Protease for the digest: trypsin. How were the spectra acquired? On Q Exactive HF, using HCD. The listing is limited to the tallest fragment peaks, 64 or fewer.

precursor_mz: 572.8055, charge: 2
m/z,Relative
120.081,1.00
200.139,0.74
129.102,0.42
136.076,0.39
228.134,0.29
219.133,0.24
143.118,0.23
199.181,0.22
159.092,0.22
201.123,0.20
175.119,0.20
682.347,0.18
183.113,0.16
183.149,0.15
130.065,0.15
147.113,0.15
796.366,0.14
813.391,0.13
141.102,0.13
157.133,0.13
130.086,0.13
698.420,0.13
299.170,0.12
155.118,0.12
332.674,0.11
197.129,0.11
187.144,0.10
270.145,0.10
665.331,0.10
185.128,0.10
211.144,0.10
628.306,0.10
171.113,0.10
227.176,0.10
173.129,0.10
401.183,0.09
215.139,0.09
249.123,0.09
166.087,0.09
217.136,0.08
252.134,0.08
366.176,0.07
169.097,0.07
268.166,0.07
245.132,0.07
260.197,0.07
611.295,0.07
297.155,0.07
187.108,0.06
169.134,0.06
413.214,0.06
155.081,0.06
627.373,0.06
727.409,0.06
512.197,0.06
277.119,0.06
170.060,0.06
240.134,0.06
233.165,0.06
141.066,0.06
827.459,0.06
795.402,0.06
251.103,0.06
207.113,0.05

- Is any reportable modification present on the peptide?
  The answer is no.

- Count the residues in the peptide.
  It contains 11 residues.

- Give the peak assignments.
  y2 +LS 219.133, b2 +NI 228.134, b3 +A 299.170, b4 +N 413.214, b7 +PTA 682.347, b8 +M 813.391, y2-H2O 201.123, b8-NH3 796.366, a2 200.139, int PTA-H2O 252.134, int PTA 270.145, int PTAM 401.183

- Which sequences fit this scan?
  NIANPTAMLLS
Estimated probability: 99%

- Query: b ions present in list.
  b2, b3, b4, b7 and b8.

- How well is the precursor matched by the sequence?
  Error +0.6 ppm vs. calculated m/z 572.8052.

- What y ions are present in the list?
  y2.

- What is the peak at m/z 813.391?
  At m/z 813.391: b8, corresponding to the first 8 residues (NIANPTAM), charge 1+.